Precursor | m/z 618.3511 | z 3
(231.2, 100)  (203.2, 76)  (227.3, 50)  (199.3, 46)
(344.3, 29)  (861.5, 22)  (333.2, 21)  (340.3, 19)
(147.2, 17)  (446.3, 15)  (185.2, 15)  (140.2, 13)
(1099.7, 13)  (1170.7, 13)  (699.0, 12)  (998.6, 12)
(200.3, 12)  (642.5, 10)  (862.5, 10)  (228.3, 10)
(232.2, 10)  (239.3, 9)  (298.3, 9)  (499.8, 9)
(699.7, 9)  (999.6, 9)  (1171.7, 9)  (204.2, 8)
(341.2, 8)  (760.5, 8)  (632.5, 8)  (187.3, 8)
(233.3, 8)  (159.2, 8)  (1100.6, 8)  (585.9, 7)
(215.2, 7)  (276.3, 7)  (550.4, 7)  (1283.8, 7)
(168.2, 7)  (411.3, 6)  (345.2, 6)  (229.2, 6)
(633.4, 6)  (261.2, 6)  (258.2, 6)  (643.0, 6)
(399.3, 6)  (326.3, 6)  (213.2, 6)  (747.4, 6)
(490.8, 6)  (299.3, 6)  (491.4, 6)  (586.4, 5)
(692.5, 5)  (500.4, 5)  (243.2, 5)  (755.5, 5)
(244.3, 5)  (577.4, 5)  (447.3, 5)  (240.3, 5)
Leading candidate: TEIILLATHTQSVLGEK 99%
Monoisotopic mass: 1852.0306 Da
Intensity explained: 57%
Bond coverage: 14 of 16
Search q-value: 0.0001
Protein: 40S ribosomal protein S3 (551330, A0A7M7TFN6)
Organism: Apis mellifera
Measured neutral mass: 1852.031 Da
Peak annotations:
(231.2, 100)(b2)  (203.2, 76)(a2)  (227.3, 50)(?)  (199.3, 46)(?)
(344.3, 29)(b3)  (861.5, 22)(y8)  (333.2, 21)(y3)  (340.3, 19)(?)
(147.2, 17)(y1)  (446.3, 15)(y4)  (185.2, 15)(?)  (140.2, 13)(?)
(1099.7, 13)(y10)  (1170.7, 13)(y11)  (699.0, 12)(y13++)  (998.6, 12)(y9)
(200.3, 12)(?)  (642.5, 10)(y12++)  (862.5, 10)(y8 M+1)  (228.3, 10)(?)
(232.2, 10)(?)  (239.3, 9)(?)  (298.3, 9)(?)  (499.8, 9)(y9++)
(699.7, 9)(?)  (999.6, 9)(y9 M+1)  (1171.7, 9)(y11 M+1)  (204.2, 8)(?)
(341.2, 8)(?)  (760.5, 8)(y7)  (632.5, 8)(y6)  (187.3, 8)(?)
(233.3, 8)(?)  (159.2, 8)(?)  (1100.6, 8)(y10 M+1)  (585.9, 7)(y11++)
(215.2, 7)(?)  (276.3, 7)(y2)  (550.4, 7)(y10++)  (1283.8, 7)(y12)
(168.2, 7)(?)  (411.3, 6)(?)  (345.2, 6)(?)  (229.2, 6)(?)
(633.4, 6)(?)  (261.2, 6)(?)  (258.2, 6)(y2-H2O)  (643.0, 6)(?)
(399.3, 6)(?)  (326.3, 6)(b3-H2O)  (213.2, 6)(b2-H2O)  (747.4, 6)(?)
(490.8, 6)(y9-H2O++)  (299.3, 6)(?)  (491.4, 6)(?)  (586.4, 5)(?)
(692.5, 5)(?)  (500.4, 5)(?)  (243.2, 5)(?)  (755.5, 5)(y14++)
(244.3, 5)(?)  (577.4, 5)(?)  (447.3, 5)(y4 M+1)  (240.3, 5)(?)

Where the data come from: Sample origin: Apis mellifera. Conditions of this sample: material: hemocytes; extract: cell-surface tryptic shaving peptides. The proteins were cleaved with trypsin. Instrument: Orbitrap Exploris 240; fragmentation: HCD. Low-resolution MS/MS; allow 0.5 m/z on fragment masses.